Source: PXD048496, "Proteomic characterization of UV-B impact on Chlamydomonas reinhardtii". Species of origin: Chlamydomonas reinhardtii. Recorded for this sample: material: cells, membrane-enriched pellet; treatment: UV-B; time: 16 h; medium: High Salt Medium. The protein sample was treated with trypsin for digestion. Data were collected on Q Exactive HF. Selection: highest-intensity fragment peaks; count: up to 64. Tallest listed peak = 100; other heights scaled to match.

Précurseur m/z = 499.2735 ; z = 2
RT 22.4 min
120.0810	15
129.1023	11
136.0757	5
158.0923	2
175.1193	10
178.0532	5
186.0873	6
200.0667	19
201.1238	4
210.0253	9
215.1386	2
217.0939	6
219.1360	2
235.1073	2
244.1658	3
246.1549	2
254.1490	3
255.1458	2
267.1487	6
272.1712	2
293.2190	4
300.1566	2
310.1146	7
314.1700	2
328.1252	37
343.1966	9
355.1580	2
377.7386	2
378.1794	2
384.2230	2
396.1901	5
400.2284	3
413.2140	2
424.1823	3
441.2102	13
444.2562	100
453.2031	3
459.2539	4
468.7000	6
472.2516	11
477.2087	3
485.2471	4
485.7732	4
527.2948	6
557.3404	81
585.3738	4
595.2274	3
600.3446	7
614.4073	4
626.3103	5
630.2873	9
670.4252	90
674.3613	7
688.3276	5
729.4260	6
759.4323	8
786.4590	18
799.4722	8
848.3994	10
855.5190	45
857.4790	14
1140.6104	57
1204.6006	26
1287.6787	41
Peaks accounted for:
175.1193 y1
246.1549 y2
444.2562 y4
557.3404 y5
670.4252 y6
200.0667 b3
328.1252 b4
441.2102 b5
158.0923 y1-NH3
310.1146 b4-H2O
424.1823 b5-NH3
413.2140 a5
186.0873 int(GQ)
Peptide call: (fo)-GGGQIIPTAR - 0.70